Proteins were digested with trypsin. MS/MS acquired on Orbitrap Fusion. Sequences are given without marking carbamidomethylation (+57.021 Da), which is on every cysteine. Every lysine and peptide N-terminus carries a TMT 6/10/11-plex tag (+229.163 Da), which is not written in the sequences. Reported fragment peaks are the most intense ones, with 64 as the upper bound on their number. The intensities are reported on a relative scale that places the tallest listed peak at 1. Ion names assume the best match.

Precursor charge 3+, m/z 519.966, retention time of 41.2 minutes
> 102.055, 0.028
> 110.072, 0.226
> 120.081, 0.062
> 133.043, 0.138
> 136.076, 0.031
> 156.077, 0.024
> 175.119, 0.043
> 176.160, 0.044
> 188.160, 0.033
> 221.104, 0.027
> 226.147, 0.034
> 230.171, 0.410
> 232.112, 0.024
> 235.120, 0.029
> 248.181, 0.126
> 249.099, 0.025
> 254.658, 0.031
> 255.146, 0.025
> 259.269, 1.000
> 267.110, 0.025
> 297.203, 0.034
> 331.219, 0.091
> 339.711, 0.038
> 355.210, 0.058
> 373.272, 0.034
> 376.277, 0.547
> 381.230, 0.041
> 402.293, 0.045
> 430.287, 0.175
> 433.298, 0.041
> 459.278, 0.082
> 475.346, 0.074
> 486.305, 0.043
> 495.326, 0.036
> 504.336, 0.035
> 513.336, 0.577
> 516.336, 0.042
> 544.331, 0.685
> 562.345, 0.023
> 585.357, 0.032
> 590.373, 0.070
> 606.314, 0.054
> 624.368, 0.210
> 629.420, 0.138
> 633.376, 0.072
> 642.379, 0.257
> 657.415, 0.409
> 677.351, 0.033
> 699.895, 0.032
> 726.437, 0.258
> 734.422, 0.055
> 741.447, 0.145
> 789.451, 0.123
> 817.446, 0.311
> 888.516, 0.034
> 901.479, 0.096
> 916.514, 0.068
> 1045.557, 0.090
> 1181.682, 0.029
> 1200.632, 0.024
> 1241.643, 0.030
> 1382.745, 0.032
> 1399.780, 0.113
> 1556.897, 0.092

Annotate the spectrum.
376.277: y1 +K
513.336: y2 +H
642.379: y3 +E
741.447: y4 +V
901.479: y5 +C
331.219: b1 +T
430.287: b2 +V
544.331: b3 +N
657.415: b4 +L
817.446: b5 +C
916.514: b6 +V
1045.557: b7 +E
495.326: y2-H2O
624.368: y3-H2O
402.293: a2
516.336: a3
629.420: a4
789.451: a5
888.516: a6
249.099: int. EH-H2O
267.110: int. EH
102.055: imm. E
110.072: imm. H
133.043: imm. C(cam)
230.171: whole tag

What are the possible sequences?
TVNLCVEHK (confidence 99%)